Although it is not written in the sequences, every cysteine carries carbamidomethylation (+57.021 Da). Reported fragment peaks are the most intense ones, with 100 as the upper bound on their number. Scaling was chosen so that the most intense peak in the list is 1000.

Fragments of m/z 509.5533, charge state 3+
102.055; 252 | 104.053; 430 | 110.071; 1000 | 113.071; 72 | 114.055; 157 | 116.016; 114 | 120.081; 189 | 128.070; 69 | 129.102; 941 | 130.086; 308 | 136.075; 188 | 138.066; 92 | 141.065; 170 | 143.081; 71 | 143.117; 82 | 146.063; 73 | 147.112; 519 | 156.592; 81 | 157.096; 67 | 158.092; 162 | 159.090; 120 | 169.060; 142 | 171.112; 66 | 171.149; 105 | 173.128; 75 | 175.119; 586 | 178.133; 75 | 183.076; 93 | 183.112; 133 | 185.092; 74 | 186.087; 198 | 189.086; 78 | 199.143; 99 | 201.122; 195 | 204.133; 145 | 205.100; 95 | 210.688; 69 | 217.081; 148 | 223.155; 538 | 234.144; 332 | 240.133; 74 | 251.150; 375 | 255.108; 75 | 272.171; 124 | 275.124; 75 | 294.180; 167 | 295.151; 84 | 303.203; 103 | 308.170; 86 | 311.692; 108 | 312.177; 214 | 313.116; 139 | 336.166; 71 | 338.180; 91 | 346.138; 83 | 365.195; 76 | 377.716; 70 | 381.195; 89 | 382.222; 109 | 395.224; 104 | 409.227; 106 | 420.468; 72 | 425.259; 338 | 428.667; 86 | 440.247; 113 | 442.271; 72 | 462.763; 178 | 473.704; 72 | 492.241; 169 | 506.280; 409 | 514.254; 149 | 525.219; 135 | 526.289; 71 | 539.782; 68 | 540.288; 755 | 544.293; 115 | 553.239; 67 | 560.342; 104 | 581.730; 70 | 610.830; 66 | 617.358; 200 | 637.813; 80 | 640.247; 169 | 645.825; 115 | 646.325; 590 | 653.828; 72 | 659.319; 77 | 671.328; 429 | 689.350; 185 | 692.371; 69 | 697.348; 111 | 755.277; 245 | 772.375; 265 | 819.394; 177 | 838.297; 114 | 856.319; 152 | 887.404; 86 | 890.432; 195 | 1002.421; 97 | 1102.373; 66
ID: HIGGCDDTMDLHR, very high
Modifications: only the fixed ones; Formula: C60H95N21O22S2; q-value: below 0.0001; Protein match: Glutaredoxin domain-containing protein (Mp_5g17290, A0AAF6BJA5); Location: 72-84; Species: Marchantia polymorpha
Ion assignments:
110.071	immonium H
540.288	y4
175.119	y1
223.155	a2
104.053	immonium M
671.328	y5
251.150	b2
425.259	y3
772.375	y6
755.277	b7
312.177	y2
640.247	b6
158.092	y1-NH3
856.319	b8
525.219	b5
1002.421	y8
428.667	b8++
887.404	y7
308.170	b3
295.151	y2-NH3
156.592	y2++
365.195	b4
336.166	y5++
581.730	y9++
1102.373	b10

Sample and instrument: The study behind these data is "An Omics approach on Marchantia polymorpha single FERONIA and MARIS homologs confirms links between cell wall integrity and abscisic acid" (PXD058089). In terms of species, the sample is from Marchantia polymorpha. Cleavage enzyme: trypsin. Acquisition: HCD on Q Exactive Plus.